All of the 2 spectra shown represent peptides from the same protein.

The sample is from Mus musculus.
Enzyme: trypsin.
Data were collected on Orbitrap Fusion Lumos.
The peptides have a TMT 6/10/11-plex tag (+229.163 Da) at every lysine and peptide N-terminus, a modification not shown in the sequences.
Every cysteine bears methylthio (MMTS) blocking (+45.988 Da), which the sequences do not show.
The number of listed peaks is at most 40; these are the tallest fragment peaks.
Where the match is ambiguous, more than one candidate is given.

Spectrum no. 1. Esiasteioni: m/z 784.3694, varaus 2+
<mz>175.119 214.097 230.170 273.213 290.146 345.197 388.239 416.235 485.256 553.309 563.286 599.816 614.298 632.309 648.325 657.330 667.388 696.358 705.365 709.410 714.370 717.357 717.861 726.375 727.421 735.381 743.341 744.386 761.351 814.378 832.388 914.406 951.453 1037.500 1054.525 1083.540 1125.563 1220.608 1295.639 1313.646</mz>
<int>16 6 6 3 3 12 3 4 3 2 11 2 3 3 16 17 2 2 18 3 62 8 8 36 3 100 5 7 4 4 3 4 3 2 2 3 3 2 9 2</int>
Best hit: DAS(ph)EEAPLRDR
Posterior probability: 99%
Labelled peaks: y1 175.119; y2 290.146; y6 727.421; b1 345.197; b2 416.235; y6-18 709.410; y9-98 1054.525; y10-98 1125.563; y10-98^2 563.286; b3-98 485.256; b4-98 614.298; b5-98 743.341; b6-98 814.378; b10-98 1295.639; b10-98^2 648.325; a2 388.239; parent-98^2 735.381; tag ion 230.170

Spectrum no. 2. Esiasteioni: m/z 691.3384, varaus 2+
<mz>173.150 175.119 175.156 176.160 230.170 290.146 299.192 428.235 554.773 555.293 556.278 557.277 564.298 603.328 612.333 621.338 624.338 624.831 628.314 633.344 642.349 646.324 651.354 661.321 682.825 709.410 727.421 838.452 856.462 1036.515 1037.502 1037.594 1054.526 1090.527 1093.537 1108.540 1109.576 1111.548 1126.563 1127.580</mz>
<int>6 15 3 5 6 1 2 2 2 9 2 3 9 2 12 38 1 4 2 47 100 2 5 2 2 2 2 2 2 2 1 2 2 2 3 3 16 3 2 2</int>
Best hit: S(ph)EEAPLRDR
Posterior probability: 99%
Labelled peaks: y1 175.119; y2 290.146; y6 727.421; y7 856.462; y6-18 709.410; b2-98 428.235; b3-98 557.277; b4-98 628.314; b6-98 838.452; b8-98 1109.576; b8-98^2 555.293; parent-98^2 642.349; parent-17^2 682.825; tag ion 230.170

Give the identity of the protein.
Sarcalumenin (Srl, Q7TQ48).

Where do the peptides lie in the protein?
DASEEAPLRDR (24-34), SEEAPLRDR (26-34).

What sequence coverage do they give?
Residues covered: 11; residues in the protein: 472; coverage: 2%.